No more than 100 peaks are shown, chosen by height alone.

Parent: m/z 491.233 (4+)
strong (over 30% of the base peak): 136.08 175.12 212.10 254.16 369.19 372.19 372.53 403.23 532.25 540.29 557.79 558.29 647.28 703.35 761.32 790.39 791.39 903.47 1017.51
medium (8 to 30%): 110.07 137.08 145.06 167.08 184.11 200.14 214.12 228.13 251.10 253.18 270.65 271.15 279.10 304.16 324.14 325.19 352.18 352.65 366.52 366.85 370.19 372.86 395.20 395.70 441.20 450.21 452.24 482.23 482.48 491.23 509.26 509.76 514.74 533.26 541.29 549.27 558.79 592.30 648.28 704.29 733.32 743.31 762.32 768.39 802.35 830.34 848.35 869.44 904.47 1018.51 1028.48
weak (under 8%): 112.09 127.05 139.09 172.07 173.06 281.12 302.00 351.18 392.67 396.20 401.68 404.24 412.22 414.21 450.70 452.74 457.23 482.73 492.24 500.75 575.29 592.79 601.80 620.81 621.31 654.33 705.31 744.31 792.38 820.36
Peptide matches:
* RPDYDGGSPNLSYHVER 99%
Formula: C84H124N26O29
Matched intensity: 83%
Cleavages seen: 15 of 16
Protein: Titin (TTN, Q8WZ42)
Residues: 19050-19066
Observed mass: 1960.903 Da
Order not shown by the fragments: R1-P2
Annotated peaks:
- imm. H, 110.07
- imm. R-17, 112.09
- internal-GS-18, 127.05
- imm. Y, 136.08
- imm. Y 13C, 137.08
- internal-GS, 145.06
- internal-DG, 173.06
- y1, 175.12
- internal-PN-28, 184.11
- internal-NL-28, 200.14
- internal-PN, 212.10
- internal-NL, 228.13
- internal-SY, 251.10
- b2, 254.16
- y4^2+, 270.65
- y4^2+ 13C, 271.15
- internal-DY, 279.10
- y2, 304.16
- b5^2+, 324.14
- internal-PNL, 325.19
- b3-18, 351.18
- y5^2+, 352.18
- b6^2+, 352.65
- b3, 369.19
- b3 13C, 370.19
- y9^3+, 372.19
- y9^3+ 13C, 372.53
- y9^3+ 13C2, 372.86
- y6^2+, 395.70
- y6^2+ 13C, 396.20
- y3, 403.23
- y3 13C, 404.24
- internal-SPNL, 412.22
- y7^2+, 452.24
- y7^2+ 13C, 452.74
- y8-17^2+, 500.75
- y8^2+, 509.26
- y8^2+ 13C, 509.76
- b4, 532.25
- b4 13C, 533.26
- y4, 540.29
- y4 13C, 541.29
- y9-17^2+, 549.27
- y9^2+, 557.79
- y9^2+ 13C, 558.29
- y9^2+ 13C2, 558.79
- y10-18^2+, 592.30
- y10-17^2+, 592.79
- y11-18^2+, 620.81
- y11-18^2+ 13C, 621.31
- b5, 647.28
- b5 13C, 648.28
- y5, 703.35
- a7, 733.32
- b7-18, 743.31
- b7-18 13C, 744.31
- b7, 761.32
- b7 13C, 762.32
- y6, 790.39
- y6 13C, 791.39
- a8, 820.36
- b8-18, 830.34
- b8, 848.35
- y7, 903.47
- y7 13C, 904.47
- y8, 1017.51
- y8 13C, 1018.51

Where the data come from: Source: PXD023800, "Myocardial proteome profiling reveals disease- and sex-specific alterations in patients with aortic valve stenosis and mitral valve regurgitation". The sample was prepared from Homo sapiens. The sample: run type: pooled QC; method: Q Exactive HF-X, label-free data-dependent acquisition, unfractionated. The protease used was trypsin. Fragmented by HCD.